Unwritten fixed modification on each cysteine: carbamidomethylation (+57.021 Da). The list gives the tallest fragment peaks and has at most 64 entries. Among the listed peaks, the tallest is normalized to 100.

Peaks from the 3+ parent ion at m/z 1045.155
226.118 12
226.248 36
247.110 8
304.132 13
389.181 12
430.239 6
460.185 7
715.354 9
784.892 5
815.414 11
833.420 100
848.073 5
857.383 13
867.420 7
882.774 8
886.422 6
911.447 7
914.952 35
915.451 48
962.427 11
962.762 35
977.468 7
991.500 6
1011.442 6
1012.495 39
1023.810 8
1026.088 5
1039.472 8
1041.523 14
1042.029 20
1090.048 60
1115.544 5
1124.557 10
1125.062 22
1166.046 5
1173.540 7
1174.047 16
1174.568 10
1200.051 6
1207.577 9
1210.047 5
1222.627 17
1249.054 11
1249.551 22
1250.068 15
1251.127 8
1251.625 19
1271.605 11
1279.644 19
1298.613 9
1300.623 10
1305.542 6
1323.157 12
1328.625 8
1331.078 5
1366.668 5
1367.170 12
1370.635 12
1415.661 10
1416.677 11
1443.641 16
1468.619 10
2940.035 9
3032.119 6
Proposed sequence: GM[+15.9949]VSSGGPVS[+79.9663]PGPVYPGGRPGAGGLMPGMPGTR - 0.90
PTMs: oxidation on M2 and phosphorylation on S10
Bond coverage: 11 of 32
Precursor neutral mass: 3132.443 Da
Residues the ladder does not order: G1-V3, P8-V9, G12-V14, G17-M26, P27-M29, P30-R33
Matched peaks: 430.239 -> y4, 715.354 -> y7, 784.892 -> y17^2, 833.420 -> y18^2, 914.952 -> y19^2, 1041.523 -> y22^2, 1090.048 -> y23^2, 1173.540 -> y24^2, 1271.605 -> y26^2, 1328.625 -> y28^2, 1415.661 -> y30^2, 304.132 -> b3, 1305.542 -> b14, 1468.619 -> b15, 1210.047 -> b26^2, 1124.557 -> y24-H3PO4^2, 1222.627 -> y26-H3PO4^2, 1251.127 -> y27-H3PO4^2, 1279.644 -> y28-H3PO4^2, 1323.157 -> y29-H3PO4^2, 1366.668 -> y30-H3PO4^2, 460.185 -> b5-H2O, 857.383 -> b10-H3PO4, 1207.577 -> b14-H3PO4, 1370.635 -> b15-H3PO4, 1250.068 -> b27-NH3^2, 1012.495 -> precursor-H3PO4^3, 1039.472 -> precursor-NH3^3, 226.118 -> int(PGA), 247.110 -> int(M[+15.9949]V), 915.451 -> y19^2 13C, 1042.029 -> y22^2 13C, 1125.062 -> y24-H3PO4^2 13C, 1174.047 -> y24^2 13C, 1251.625 -> y27-H3PO4^2 13C, 1367.170 -> y30-H3PO4^2 13C

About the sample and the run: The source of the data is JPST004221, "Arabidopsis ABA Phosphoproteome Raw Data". The sample was obtained from Arabidopsis thaliana. Recorded for this sample: strain: Col-0; genotype: wild type; material: root; treatment: abscisic acid (ABA); dose: 50 µM; time: 0 min; extract: phosphopeptide enrichment (HAMMOC). The digesting enzyme was trypsin. Mass spectrometer Q Exactive, fragmentation HCD.